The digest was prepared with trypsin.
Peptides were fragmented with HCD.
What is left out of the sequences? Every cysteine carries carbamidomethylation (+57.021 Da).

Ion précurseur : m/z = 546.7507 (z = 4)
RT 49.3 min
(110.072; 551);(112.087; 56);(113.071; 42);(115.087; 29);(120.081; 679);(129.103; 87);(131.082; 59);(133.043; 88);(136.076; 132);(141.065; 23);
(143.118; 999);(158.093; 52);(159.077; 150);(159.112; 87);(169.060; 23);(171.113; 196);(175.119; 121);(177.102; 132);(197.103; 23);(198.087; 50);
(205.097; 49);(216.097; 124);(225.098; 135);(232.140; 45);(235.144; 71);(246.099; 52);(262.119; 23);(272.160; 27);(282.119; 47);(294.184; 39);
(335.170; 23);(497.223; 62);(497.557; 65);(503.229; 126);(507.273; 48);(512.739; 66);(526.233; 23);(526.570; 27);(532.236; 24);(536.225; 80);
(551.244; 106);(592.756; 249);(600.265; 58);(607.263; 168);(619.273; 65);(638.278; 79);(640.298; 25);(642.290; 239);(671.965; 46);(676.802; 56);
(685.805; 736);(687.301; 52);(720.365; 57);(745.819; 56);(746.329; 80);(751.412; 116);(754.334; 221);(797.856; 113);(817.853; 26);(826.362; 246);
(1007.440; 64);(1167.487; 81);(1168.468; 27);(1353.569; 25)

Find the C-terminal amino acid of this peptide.
Arginine [R].

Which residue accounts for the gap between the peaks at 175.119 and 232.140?
Measured gap 57.021 versus residue mass 57.021: a match to glycine (G).

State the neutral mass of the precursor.
2182.974 Da, from (m/z − 1.00728) × 4.

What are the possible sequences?
* GLTGGFGSHSVCGGFRAGSCGR | confident, 99%

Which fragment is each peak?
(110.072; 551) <imm H>;(112.087; 56) <imm R-NH3>;(113.071; 42) <unknown>;(115.087; 29) <unknown>;(120.081; 679) <imm F>;(129.103; 87) <unknown>;(131.082; 59) <internal TG-CO>;(133.043; 88) <imm C(cam)>;(136.076; 132) <unknown>;(141.065; 23) <internal TG-H2O>;
(143.118; 999) <a2>;(158.093; 52) <y1-NH3>;(159.077; 150) <internal TG>;(159.112; 87) <unknown>;(169.060; 23) <unknown>;(171.113; 196) <b2>;(175.119; 121) <y1>;(177.102; 132) <internal GF-CO>;(197.103; 23) <internal SH-CO>;(198.087; 50) <internal TGG-H2O>;
(205.097; 49) <internal GF>;(216.097; 124) <internal TGG>;(225.098; 135) <internal SH>;(232.140; 45) <y2>;(235.144; 71) <unknown>;(246.099; 52) <unknown>;(262.119; 23) <internal GGF>;(272.160; 27) <b3>;(282.119; 47) <internal GSH>;(294.184; 39) <unknown>;
(335.170; 23) <unknown>;(497.223; 62) <unknown>;(497.557; 65) <unknown>;(503.229; 126) <y14³⁺>;(507.273; 48) <unknown>;(512.739; 66) <y10²⁺>;(526.233; 23) <unknown>;(526.570; 27) <unknown>;(532.236; 24) <y15³⁺>;(536.225; 80) <y5>;
(551.244; 106) <y16³⁺>;(592.756; 249) <y11²⁺>;(600.265; 58) <y17³⁺>;(607.263; 168) <y6>;(619.273; 65) <y18³⁺>;(638.278; 79) <y19³⁺>;(640.298; 25) <unknown>;(642.290; 239) <y12²⁺>;(671.965; 46) <y20³⁺>;(676.802; 56) <y13-H2O²⁺>;
(685.805; 736) <y13²⁺>;(687.301; 52) <unknown>;(720.365; 57) <unknown>;(745.819; 56) <y14-NH3²⁺>;(746.329; 80) <y7-NH3>;(751.412; 116) <unknown>;(754.334; 221) <y14²⁺>;(797.856; 113) <y15²⁺>;(817.853; 26) <y16-NH3²⁺>;(826.362; 246) <y16²⁺>;
(1007.440; 64) <y20²⁺>;(1167.487; 81) <y11-NH3>;(1168.468; 27) <unknown>;(1353.569; 25) <y13-NH3>

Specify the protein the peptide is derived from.
Keratin, type II cuticular Hb3 (KRT83, P78385), residues 45 to 66 (not unique: other genes encoding it, 2).